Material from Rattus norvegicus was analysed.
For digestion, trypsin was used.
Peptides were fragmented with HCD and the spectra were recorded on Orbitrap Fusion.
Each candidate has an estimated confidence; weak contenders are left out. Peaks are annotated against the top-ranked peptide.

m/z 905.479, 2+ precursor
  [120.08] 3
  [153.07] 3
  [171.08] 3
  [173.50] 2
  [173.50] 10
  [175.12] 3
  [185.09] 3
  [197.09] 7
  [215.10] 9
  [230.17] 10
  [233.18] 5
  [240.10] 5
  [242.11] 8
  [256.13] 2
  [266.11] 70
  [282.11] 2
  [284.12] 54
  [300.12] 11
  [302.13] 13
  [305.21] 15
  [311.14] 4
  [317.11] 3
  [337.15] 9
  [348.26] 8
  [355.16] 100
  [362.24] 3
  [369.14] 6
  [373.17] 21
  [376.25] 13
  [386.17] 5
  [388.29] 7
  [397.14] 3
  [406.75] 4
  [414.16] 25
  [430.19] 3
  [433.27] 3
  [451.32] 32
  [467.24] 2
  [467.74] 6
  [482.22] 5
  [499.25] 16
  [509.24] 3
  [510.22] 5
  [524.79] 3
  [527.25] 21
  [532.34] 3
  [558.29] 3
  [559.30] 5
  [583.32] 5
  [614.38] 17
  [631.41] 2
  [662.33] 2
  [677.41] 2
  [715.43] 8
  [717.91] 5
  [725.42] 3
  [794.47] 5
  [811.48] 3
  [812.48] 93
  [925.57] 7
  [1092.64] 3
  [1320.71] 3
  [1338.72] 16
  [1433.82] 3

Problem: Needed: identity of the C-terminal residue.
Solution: Residue: lysine (K).

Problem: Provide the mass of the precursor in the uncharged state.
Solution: In daltons, 1808.943, from (m/z − 1.00728) × 2.

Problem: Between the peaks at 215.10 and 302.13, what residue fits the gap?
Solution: A difference of 87.03 is observed; it matches serine (S), residue mass 87.03.

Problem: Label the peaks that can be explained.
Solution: 185.09 internal PS, 197.09 b2-H2O, 215.10 b2, 282.11 internal PSD-H2O, 284.12 b3-H2O, 300.12 internal PSD, 302.13 b3, 305.21 whole tag, 317.11 internal SDN, 355.16 b4-H2O, 373.17 b4, 414.16 internal PSDN, 430.19 internal SDNL, 451.32 y1, 527.25 internal PSDNL, 614.38 y2, 715.43 y3, 794.47 y4-H2O, 812.48 y4, 925.57 y5, 1320.71 y9-H2O, 1338.72 y9

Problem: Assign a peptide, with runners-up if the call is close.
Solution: {"[+42.0106]-ATSAVPSDNLPTYK[+304.2071]": "99%"}

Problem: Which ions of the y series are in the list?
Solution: y1, y2, y3, y4, y5 and y9.

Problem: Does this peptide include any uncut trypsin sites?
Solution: Missed sites: 0.

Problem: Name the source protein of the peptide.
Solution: Ras-related protein M-Ras (Mras, P97538), residues 2 to 15.